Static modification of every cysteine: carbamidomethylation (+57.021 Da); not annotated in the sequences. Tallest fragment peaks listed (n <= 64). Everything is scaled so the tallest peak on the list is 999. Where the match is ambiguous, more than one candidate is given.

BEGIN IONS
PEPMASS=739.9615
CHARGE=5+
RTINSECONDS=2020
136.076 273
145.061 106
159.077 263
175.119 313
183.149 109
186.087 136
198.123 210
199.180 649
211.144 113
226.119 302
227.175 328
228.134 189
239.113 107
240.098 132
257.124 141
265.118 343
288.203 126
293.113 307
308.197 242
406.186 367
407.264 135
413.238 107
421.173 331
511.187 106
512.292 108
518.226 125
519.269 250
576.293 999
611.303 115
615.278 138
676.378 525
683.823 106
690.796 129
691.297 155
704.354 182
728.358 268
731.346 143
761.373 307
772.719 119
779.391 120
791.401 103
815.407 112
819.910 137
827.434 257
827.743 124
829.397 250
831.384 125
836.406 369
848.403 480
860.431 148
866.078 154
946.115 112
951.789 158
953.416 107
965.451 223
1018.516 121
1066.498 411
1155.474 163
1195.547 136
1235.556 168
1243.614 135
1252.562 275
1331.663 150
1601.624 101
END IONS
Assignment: YEQPPLVQQQGAGSEHIDHHIQGQGLSGQGLCAR [fairly confident]
Molecular formula: C156H243N51O52S | Precursor mass error: +1.4 ppm | Explained intensity: 44% | From protein: Drebrin-like protein (DBNL, Q9UJU6) | Measured neutral mass: 3694.771 Da | Stretches of unproven order: Y1-E2, Q8-H19, H20-I21, Q22-Q24, G25-L26, C32-A33
Annotation: Y immonium 136.076 | y1 175.119 | internal-GAG 186.087 | internal-QGA 257.124 | a2 265.118 | b2 293.113 | internal-PPL 308.197 | y3 406.186 | internal-PPLV 407.264 | b3 421.173 | b4 518.226 | y4 519.269 | y5 576.293 | b5 615.278 | y6 704.354 | b6 728.358 | y7 761.373 | y15^2 791.401 | b7 827.434 | y8-NH3 831.384 | y8 848.403 | y10 1018.516 | y13 1331.663

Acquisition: The origin of the sample is Homo sapiens. Recorded for this sample: clinical group: histologically normal; time: adult; material: monocytes; extract: basic reversed-phase peptide fractionation; method: basic reversed-phase fractionation, LTQ Orbitrap Elite; fraction: 07. The fragmentation method was HCD.